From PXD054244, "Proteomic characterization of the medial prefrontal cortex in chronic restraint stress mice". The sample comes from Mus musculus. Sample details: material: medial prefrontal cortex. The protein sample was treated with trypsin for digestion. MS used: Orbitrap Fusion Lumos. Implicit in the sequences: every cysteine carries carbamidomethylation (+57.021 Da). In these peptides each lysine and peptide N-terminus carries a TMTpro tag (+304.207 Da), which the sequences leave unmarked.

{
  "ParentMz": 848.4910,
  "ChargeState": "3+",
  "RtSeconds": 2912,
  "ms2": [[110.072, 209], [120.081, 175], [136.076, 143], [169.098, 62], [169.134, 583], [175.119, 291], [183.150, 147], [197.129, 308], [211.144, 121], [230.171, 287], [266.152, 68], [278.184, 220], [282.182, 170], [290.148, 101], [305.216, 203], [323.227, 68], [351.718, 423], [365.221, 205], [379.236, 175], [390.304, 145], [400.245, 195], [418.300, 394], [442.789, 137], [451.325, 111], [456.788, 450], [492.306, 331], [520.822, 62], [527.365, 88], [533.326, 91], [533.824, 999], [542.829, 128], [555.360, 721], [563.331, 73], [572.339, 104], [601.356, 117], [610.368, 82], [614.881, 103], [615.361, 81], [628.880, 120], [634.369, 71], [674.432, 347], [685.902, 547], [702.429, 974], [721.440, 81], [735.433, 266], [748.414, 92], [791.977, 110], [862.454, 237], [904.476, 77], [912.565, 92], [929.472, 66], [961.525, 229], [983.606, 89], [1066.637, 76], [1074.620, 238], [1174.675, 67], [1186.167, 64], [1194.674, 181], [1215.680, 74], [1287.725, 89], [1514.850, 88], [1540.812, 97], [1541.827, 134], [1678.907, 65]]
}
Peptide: KEYGGLNVLVNNAGIAFR (99%)
Modified residues: only the fixed ones | Molecular formula: C103[13C]14H189N27[15N]4O31 | Calculated mass: 2542.4517 Da | Mass error: -0.2 ppm | Explained intensity: 22% | Backbone bonds with an ion: 11 of 17 | Organism: Mus musculus | Observed mass: 2542.451 Da | Order taken from the database: K1-Y3, G14-F17
Peaks accounted for: y(1) at 175.119; y(5) at 563.331; y(6) at 634.369; y(7) at 748.414; y(8) at 862.454; y(9) at 961.525; y(12) at 1287.725; y(15) at 1514.850; b(5) 2+ at 572.339; b(6) 2+ at 628.880; b(7) 2+ at 685.902; b(8) 2+ at 735.433; b(9) 2+ at 791.977; imm. F at 120.081; imm. Y at 136.076; whole tag at 305.216